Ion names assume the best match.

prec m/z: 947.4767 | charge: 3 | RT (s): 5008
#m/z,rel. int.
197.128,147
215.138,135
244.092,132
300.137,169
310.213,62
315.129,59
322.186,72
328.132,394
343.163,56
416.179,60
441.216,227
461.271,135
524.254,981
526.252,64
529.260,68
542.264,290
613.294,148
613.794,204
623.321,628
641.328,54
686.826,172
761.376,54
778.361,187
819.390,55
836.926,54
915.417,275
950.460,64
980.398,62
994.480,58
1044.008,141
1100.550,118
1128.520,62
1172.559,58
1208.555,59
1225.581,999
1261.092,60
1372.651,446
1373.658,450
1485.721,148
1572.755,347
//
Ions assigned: 1225.581 -> y11, 524.254 -> b5-H2O, 623.321 -> b6-H2O, 1373.658 -> y12 13C, 1372.651 -> y12, 328.132 -> b3, 1572.755 -> y14, 542.264 -> b5, 915.417 -> y8, 441.216 -> b4, 613.794 -> y11^2 13C, 778.361 -> y7, 686.826 -> y12^2, 300.137 -> a3, 1485.721 -> y13, 613.294 -> y11^2, 197.128 -> LT-H2O internal, 1044.008 -> y19^2, 215.138 -> LT internal, 461.271 -> y4, 244.092 -> QD internal, 1100.550 -> y20^2, 1128.520 -> y10, 416.179 -> TAQD internal, 1208.555 -> y11-NH3, 315.129 -> AQD internal, 343.163 -> QDV internal, 641.328 -> b6
Leading candidate: C(+39.99)AILTVLTAQDVSIFPNVHSDDSQVK
Assignment confidence: 70%
Lower-ranked matches: something else (confidence 30%)

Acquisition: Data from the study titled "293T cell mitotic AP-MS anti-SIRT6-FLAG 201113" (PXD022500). Organism of origin: Homo sapiens. Sample conditions: strain: HEK293T; material: cells; treatment: paclitaxel (mitotic arrest); time: mitosis; medium: DMEM with 10% fetal bovine serum; extract: anti-FLAG immunoprecipitation, in-gel digest. The sample was digested using trypsin. Spectra from Q Exactive HF, fragmentation method HCD.